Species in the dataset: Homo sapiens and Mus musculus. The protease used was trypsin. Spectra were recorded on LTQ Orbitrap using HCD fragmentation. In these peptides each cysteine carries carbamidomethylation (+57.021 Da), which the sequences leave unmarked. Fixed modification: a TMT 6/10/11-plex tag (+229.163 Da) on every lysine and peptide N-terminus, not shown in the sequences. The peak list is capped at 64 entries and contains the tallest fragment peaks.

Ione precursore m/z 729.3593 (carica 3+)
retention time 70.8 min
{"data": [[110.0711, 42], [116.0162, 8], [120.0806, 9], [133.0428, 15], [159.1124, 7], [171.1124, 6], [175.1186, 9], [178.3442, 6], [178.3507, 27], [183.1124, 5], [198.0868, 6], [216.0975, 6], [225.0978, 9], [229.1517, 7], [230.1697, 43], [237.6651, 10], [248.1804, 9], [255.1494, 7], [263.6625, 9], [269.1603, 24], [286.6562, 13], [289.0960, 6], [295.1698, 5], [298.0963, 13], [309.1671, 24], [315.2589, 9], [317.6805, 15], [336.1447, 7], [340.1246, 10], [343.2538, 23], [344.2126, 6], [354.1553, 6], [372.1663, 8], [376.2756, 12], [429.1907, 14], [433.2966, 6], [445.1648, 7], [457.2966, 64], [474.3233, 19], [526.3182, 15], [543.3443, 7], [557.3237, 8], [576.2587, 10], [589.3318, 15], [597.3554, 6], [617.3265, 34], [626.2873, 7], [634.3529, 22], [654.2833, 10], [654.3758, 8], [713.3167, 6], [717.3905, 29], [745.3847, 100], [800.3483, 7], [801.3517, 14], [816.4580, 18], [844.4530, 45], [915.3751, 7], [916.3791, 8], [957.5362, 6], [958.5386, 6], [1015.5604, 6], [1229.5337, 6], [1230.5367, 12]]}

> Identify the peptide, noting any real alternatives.
LNCQVIGASVDSHFCHL - 99%

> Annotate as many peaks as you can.
imm(H) at 110.07 | imm(F) at 120.08 | imm(C(cam)) at 133.04 | internal-IG at 171.11 | internal-GAS-H2O at 198.09 | internal-GAS at 216.10 | internal-SH at 225.10 | cleaved tag at 230.17 | y2 at 269.16 | internal-CQ at 289.10 | internal-CH at 298.10 | a1 at 315.26 | internal-DSH at 340.12 | b1 at 343.25 | internal-SHF-H2O at 354.16 | internal-SHF at 372.17 | y3 at 429.19 | internal-HFC at 445.16 | b2 at 457.30 | y4 at 576.26 | a3 at 589.33 | b3 at 617.33 | y5 at 713.32 | a4 at 717.39 | b4 at 745.38 | y6 at 800.35 | a5 at 816.46 | b5 at 844.45 | y7 at 915.38 | y7 isotope at 916.38 | b6 at 957.54 | b6 isotope at 958.54 | y11 at 1229.53

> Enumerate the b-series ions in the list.
b1, b2, b3, b4, b5 and b6.

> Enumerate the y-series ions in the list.
y2, y3, y4, y5, y6, y7 and y11.

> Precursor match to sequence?
Calculated m/z 729.3610 implies an error of -2.3 ppm.